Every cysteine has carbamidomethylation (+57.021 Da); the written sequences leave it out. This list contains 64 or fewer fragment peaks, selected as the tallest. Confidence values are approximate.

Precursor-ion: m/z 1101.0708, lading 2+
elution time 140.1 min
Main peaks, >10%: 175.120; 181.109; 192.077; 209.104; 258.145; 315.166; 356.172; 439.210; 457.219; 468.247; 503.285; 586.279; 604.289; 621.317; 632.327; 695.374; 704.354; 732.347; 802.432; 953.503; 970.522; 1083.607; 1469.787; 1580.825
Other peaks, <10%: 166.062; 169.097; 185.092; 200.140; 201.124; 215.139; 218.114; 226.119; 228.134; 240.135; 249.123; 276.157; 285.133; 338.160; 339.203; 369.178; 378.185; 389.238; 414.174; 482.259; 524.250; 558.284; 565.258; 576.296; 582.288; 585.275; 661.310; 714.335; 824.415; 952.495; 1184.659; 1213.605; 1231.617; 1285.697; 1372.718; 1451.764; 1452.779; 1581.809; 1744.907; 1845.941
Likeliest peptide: AHFTFQPSTTLPAGLENLEK (confidence 0.99)
Chemical formula: C100H153N25O31 | Matched intensity: 82% | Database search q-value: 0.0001 | From protein: 2-oxoisovalerate dehydrogenase subunit beta, mitochondrial (bckd-1b, Q93619) | Precursor neutral mass: 2200.127 Da
Marked peaks: y2 276.157; y3 389.238; y4 503.285; y5 632.327; y7 802.432; y9 970.522; y10 1083.607; y11 1184.659; y12 1285.697; y13 1372.718; y14 1469.787; y16 1744.907; y17 1845.941; b2 209.104; b3 356.172; b4 457.219; b5 604.289; b6 732.347; b11 1231.617; y2-H2O 258.145; y9-NH3 953.503; y14-H2O 1451.764; y14-NH3 1452.779; y15-NH3 1580.825; b3-H2O 338.160; b4-H2O 439.210; b5-H2O 586.279; b6-H2O 714.335; b11-H2O 1213.605; a2 181.109; a5 576.296; a6 704.354; PA internal 169.097; PS internal 185.092; NL-CO internal 200.140; TL internal 215.139; QP internal 226.119; NL internal 228.134; FT internal 249.123; HF internal 285.133; LPAG internal 339.203; PAGLE internal 468.247; FTFQ internal 524.250; PAGLEN internal 582.288

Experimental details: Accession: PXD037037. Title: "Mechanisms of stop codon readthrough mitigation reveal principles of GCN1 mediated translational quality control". The study's record names Caenorhabditis elegans and Homo sapiens. Digestion of the proteins employed trypsin. Instrument used: Q Exactive HF. Fragmentation used: HCD.